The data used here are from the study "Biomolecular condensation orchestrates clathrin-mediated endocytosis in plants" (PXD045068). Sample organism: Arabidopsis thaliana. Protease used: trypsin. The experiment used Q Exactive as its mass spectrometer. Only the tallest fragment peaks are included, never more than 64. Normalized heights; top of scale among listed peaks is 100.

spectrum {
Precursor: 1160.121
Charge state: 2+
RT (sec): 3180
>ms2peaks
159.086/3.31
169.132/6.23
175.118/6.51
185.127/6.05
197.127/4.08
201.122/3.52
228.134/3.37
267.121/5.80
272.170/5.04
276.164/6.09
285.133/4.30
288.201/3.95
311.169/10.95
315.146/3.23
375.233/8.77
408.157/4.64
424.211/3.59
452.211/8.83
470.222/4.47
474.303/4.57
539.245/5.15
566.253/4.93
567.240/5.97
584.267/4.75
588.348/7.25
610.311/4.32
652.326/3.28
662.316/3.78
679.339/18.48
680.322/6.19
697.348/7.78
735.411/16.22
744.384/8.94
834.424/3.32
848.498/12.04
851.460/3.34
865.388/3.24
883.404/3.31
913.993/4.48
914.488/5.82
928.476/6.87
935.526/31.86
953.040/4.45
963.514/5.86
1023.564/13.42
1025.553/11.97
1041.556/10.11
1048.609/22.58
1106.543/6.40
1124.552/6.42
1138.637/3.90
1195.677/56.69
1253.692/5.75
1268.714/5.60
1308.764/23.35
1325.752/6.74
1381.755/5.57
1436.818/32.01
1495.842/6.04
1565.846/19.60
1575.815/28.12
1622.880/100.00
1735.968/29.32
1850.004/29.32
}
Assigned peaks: y1 +R 175.118, y2 +T 276.164, y3 +V 375.233, y4 +V 474.303, y5 +N 588.348, y6 +F 735.411, y7 +I 848.498, y8 +S 935.526, y9 +L 1048.609, y10 +F 1195.677, y11 +I 1308.764, y12 +Q 1436.818, y13 +E 1565.846, y14 +G 1622.880, y15 +L 1735.968, y16 +N 1850.004, y18 2+ +PV 1023.564, b5 470.222, b6 +N 584.267, b7 +L 697.348, b9 +GE 883.404, b11 +QI 1124.552, b5-H2O 452.211, b6-H2O 566.253, b6-NH3 567.240, b7-H2O 679.339, b7-NH3 680.322, b11-H2O 1106.543, int PV-CO 169.132, int PV 197.127, int LS 201.122, int NL 228.134, int PVN 311.169
Candidate sequences:
- EGSPVNLGEQIFLSIFNVVTR: 99%
Monoisotopic mass: 2318.2270 Da | Bonds covered: 17 of 20 | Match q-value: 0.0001 | Order not fixed by the main ion series: E1-S3, P4-V5